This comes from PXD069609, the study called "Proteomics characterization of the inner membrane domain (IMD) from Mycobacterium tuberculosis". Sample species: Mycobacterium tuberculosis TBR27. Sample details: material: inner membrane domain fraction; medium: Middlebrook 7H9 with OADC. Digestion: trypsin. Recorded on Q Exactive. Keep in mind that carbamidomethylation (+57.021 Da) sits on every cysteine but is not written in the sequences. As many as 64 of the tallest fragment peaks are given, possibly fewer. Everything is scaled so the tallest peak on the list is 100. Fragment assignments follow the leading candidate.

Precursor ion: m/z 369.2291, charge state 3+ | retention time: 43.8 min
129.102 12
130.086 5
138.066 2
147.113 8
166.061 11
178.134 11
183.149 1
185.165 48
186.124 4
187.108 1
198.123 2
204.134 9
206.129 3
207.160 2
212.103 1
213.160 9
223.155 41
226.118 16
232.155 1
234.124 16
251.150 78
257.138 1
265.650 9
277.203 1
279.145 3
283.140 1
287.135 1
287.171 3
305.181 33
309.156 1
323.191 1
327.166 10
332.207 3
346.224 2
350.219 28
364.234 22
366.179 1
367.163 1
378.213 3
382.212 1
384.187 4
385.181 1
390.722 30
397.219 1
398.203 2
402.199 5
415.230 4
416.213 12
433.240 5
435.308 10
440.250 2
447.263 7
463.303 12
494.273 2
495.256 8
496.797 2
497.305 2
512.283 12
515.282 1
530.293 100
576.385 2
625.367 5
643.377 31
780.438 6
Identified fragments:
m/z 147.11: y1 +K
m/z 204.13: y2 +G
m/z 305.18: y3 +T
m/z 433.24: y4 +Q
m/z 530.29: y5 +P
m/z 265.65: y5²⁺
m/z 643.38: y6 +I
m/z 780.44: y7 +H
m/z 390.72: y7²⁺
m/z 447.26: y8²⁺ +L
m/z 496.80: y9²⁺ +V
m/z 213.16: b2 +LV
m/z 463.30: b4 +LH
m/z 232.16: b4²⁺
m/z 576.39: b5 +I
m/z 129.10: y1-H2O
m/z 130.09: y1-NH3
m/z 186.12: y2-H2O
m/z 187.11: y2-NH3
m/z 287.17: y3-H2O
m/z 415.23: y4-H2O
m/z 416.21: y4-NH3
m/z 512.28: y5-H2O
m/z 257.14: y5-NH3²⁺
m/z 625.37: y6-H2O
m/z 382.21: y7-NH3²⁺
m/z 185.17: a2
m/z 435.31: a4
m/z 198.12: internal-PQ-CO
m/z 223.16: internal-LH-CO
m/z 226.12: internal-PQ
m/z 251.15: internal-LH
m/z 287.14: internal-QTG
m/z 309.16: internal-PQT-H2O
m/z 327.17: internal-PQT
m/z 350.22: internal-VLH
m/z 364.23: internal-LHI
m/z 384.19: internal-PQTG
m/z 440.25: internal-IPQT
m/z 497.31: y9²⁺ 13C
Best hit: LVLHIPQTGK (99%)
Molecular formula: C51H88N14O13
Precursor mass error: -0.1 ppm
Share of listed intensity explained: 87%
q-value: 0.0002
Measured neutral mass: 1104.665 Da
Residues whose order the peaks leave open: none